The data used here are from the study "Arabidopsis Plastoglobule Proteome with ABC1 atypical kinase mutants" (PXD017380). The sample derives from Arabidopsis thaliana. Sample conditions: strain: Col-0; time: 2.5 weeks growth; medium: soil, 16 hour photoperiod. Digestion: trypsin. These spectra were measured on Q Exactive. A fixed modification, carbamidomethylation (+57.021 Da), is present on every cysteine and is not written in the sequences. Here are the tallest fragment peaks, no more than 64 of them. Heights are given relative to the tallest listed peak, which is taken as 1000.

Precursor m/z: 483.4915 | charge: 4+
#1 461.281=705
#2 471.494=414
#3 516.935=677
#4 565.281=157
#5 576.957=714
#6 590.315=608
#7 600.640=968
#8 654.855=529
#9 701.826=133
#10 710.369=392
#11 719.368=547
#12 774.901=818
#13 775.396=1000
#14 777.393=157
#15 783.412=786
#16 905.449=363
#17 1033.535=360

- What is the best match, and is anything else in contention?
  {"MAYQEKFKEWESAGVK": 0.99}

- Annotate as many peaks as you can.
  461.281 [y_5] | 590.315 [y_6 +E] | 905.449 [y_8 +EW] | 1033.535 [y_9 +K] | 654.855 [y_11^2+ +KF] | 719.368 [y_12^2+ +E] | 783.412 [y_13^2+ +Q] | 576.957 [y_14^3+ +Y] | 600.640 [y_15^3+ +A] | 710.369 [y_12-H2O^2+] | 774.901 [y_13-NH3^2+] | 775.396 [y_13-NH3^2+ iso1]